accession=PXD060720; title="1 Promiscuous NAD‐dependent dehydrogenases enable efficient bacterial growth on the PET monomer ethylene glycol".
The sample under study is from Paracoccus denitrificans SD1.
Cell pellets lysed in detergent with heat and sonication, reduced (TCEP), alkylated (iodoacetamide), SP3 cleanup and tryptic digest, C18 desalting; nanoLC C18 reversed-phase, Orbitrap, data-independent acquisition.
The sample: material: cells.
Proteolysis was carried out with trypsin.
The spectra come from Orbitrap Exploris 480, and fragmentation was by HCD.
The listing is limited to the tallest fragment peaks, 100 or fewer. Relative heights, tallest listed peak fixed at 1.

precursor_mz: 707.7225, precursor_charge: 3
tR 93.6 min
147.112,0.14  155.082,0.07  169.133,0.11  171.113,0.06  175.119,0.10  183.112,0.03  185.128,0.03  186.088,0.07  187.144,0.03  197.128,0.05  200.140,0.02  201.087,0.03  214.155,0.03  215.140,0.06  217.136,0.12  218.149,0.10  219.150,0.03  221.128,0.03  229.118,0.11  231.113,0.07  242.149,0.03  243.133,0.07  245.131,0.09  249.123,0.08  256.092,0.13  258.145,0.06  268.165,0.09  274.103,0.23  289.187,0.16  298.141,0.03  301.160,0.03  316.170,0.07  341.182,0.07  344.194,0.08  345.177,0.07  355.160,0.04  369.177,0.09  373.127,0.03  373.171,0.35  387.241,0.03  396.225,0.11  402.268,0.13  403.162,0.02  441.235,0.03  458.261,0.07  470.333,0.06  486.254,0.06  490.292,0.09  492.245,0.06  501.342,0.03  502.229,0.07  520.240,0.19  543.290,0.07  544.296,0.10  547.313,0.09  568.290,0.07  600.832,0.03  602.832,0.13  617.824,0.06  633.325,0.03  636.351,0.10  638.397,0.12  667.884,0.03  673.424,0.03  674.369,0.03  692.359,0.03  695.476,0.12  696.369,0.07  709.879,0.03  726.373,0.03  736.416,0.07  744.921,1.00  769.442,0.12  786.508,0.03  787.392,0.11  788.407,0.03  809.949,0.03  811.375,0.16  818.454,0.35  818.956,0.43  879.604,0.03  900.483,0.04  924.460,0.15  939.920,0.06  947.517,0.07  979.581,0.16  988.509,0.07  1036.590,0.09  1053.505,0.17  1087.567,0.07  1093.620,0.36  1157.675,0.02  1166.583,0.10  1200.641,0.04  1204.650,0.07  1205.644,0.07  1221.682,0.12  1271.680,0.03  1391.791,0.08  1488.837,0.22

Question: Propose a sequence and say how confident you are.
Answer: {"IN[+0.9840]SAVFPGLQGGPLMHVIAAK": "high"}

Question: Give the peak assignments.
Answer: {"147.11": "y1 +K", "218.15": "y2 +A", "289.19": "y3 +A", "402.27": "y4 +I", "501.34": "y5 +V", "638.40": "y6 +H", "769.44": "y7 +M", "979.58": "y9 +PL", "490.29": "y9^2", "1036.59": "y10 +G", "1093.62": "y11 +G", "547.31": "y11^2", "1221.68": "y12 +Q", "667.88": "y13^2 +L", "1391.79": "y14 +G", "1488.84": "y15 +P", "744.92": "y15^2", "818.45": "y16^2 +F", "229.12": "b2 +IN[+0.9840]", "486.25": "b5 +SAV", "633.33": "b6 +F", "787.39": "b8 +PG", "900.48": "b9 +L", "200.14": "y2-18", "1204.65": "y12-17", "602.83": "y12-17^2", "736.42": "y15-17^2", "809.95": "y16-17^2", "298.14": "b3-18", "369.18": "b4-18", "458.26": "a5", "155.08": "internal-PG", "171.11": "internal-AV", "185.13": "internal-IA", "186.09": "internal-QG", "214.16": "internal-LQ-28", "217.14": "internal-LM-28", "242.15": "internal-LQ", "245.13": "internal-LM", "256.09": "internal-N[+0.9840]SA-18", "258.15": "internal-SAV", "268.17": "internal-PGL", "274.10": "internal-N[+0.9840]SA", "344.19": "internal-VFP", "373.17": "internal-N[+0.9840]SAV", "396.23": "internal-PGLQ", "818.96": "y16^2+i", "1205.64": "y12-17+i"}

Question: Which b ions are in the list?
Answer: b2, b5, b6, b8 and b9.

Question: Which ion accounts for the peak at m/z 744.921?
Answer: The ion y15^2 gives the peak at m/z 744.921; it corresponds to the last 15 residues (PGLQGGPLMHVIAAK), charge 2+.